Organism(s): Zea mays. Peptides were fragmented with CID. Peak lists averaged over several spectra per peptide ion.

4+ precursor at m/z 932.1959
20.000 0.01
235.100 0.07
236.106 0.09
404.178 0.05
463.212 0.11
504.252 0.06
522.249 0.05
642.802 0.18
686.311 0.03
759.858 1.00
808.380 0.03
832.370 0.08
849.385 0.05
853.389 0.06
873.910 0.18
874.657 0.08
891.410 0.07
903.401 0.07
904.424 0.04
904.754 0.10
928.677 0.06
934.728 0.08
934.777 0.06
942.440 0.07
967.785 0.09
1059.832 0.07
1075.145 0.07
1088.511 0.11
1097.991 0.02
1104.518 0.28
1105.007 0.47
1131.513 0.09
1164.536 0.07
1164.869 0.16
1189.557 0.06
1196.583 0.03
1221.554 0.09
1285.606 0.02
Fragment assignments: y4 = 404.18, y8 = 832.37, y9 +A = 903.40, y13(2+) = 642.80, y15(2+) +PH = 759.86, y30(3+) = 1088.51, y31(3+) +E = 1131.51, y32(3+) +V = 1164.54, y33(4+) +A = 891.41, b2 +YA = 235.10, b4 +VE = 463.21, b10 = 1196.58, b19(2+) = 1104.52, b21(2+) +PH = 1221.55, b29(3+) = 1075.15, b7-H2O = 808.38, b19(2+)+i = 1105.01, y32(3+)+i = 1164.87
Top hit: YAVESYLEQILSHGFFHADPHPGNIAVDDVN[Deamidated]GGR
Reliability: 90%
Molecular formula: C167H241N45O53